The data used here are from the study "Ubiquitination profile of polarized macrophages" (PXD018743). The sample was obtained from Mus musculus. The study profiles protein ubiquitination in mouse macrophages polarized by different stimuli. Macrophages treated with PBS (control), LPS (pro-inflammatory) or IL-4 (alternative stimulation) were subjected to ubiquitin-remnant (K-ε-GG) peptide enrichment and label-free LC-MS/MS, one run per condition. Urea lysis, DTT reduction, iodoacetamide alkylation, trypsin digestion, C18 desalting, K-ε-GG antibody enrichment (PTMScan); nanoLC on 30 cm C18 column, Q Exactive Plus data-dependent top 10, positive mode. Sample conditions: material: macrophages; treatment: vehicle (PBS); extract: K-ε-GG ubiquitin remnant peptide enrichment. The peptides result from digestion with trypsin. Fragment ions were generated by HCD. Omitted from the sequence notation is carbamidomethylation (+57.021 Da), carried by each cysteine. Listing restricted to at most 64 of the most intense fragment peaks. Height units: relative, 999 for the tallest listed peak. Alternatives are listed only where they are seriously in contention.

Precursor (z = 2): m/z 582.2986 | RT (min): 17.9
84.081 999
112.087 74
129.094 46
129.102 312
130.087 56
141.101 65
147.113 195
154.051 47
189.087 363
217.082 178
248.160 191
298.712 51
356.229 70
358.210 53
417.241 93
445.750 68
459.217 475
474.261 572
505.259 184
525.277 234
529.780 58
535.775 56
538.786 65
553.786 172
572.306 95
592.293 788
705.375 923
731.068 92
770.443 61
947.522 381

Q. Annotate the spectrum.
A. 147.113 y1+ +K, 248.160 y2+ +T, 505.259 y4+ +EQ, 592.293 y5+ +S, 705.375 y6+ +L, 947.522 y7+ +K[GG], 474.261 y7++, 538.786 y8++ +E, 217.082 b2+ +SE, 459.217 b3+ +K[GG], 572.306 b4+ +L, 129.102 y1-H2O+, 130.087 y1-NH3+, 358.210 y3-H2O+, 529.780 y8-H2O++, 189.087 a2+, 356.229 internal-K[GG]L, 84.081 immonium K-NH3

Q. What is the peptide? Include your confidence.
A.
1. SEK[GG]LSEQTK, 0.99

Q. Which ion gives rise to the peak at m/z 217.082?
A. m/z 217.082 is identified as b2+, representing the first 2 residues (SE), charge 1+.

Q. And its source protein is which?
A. AP-5 complex subunit beta-1 (Ap5b1, Q3TAP4), residues 42 to 50.

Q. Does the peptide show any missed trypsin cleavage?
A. None present.